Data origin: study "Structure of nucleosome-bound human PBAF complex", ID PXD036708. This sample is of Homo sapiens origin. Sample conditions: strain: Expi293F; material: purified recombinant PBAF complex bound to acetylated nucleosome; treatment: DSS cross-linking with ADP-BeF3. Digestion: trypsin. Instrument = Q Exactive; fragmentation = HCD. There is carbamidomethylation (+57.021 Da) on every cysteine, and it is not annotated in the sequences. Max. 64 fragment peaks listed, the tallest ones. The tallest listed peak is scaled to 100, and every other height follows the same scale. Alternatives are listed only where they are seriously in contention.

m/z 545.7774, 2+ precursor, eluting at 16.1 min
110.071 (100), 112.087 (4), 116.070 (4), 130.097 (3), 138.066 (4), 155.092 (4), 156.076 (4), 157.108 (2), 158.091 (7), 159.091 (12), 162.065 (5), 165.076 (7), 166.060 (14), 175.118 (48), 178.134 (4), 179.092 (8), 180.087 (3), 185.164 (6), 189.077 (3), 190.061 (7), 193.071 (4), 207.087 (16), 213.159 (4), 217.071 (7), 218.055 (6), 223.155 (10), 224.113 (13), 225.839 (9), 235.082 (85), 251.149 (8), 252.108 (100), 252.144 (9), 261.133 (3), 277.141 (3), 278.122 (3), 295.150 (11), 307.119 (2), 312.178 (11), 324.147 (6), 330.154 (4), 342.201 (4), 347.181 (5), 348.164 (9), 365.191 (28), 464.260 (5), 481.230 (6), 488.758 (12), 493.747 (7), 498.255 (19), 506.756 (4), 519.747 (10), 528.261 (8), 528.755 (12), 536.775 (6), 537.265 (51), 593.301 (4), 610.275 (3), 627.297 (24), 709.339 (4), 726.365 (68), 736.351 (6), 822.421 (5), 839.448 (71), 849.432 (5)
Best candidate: NHLVEWHR (99%)
Molecular formula: C49H71N17O12; Monoisotopic mass: 1089.5468 Da; Explained intensity: 80%; Bond coverage: 7 of 7; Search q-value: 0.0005; Precursor neutral mass: 1089.540 Da; Peptide ends: one end was not made by the enzyme; Stretches of unproven order: none
What each peak is: 110.07 -> imm H, 112.09 -> imm R-NH3, 157.11 -> y1-H2O, 158.09 -> y1-NH3, 159.09 -> imm W, 175.12 -> y1, 185.16 -> internal LV-CO, 213.16 -> internal LV, 223.16 -> internal HL-CO, 224.11 -> a2, 235.08 -> b2-NH3, 251.15 -> internal HL, 252.11 -> b2, 295.15 -> y2-NH3, 312.18 -> y2, 324.15 -> internal WH, 342.20 -> internal LVE, 347.18 -> b3-H2O, 348.16 -> b3-NH3, 365.19 -> b3, 464.26 -> b4, 481.23 -> y3-NH3, 488.76 -> y7(2+), 498.26 -> y3, 536.78 -> prec-H2O(2+), 537.27 -> prec-NH3(2+), 593.30 -> b5, 610.28 -> y4-NH3, 627.30 -> y4, 709.34 -> y5-NH3, 726.37 -> y5, 822.42 -> y6-NH3, 839.45 -> y6